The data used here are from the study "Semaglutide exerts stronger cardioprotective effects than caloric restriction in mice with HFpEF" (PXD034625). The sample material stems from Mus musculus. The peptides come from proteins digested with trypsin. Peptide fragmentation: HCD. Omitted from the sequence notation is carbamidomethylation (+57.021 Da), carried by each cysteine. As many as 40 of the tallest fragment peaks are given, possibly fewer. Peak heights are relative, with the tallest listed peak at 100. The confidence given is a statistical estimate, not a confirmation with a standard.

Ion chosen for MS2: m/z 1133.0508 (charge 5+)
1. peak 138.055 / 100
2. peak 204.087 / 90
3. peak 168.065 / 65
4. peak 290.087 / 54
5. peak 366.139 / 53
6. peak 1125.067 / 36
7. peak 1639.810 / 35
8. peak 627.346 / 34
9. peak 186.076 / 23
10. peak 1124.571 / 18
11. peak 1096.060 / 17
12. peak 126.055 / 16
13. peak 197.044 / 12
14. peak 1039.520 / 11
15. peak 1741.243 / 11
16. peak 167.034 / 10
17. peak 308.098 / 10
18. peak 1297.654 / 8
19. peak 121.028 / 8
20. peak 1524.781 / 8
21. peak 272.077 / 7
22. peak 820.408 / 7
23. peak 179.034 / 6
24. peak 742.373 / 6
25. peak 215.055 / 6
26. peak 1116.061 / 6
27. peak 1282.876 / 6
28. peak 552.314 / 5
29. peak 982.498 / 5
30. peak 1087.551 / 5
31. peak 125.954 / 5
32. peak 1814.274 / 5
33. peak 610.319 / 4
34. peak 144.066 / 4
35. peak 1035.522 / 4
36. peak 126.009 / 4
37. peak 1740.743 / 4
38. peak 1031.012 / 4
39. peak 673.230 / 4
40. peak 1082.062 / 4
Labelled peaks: no ion series assigned
Rank 1: none found
Precursor neutral mass: 5660.218 Da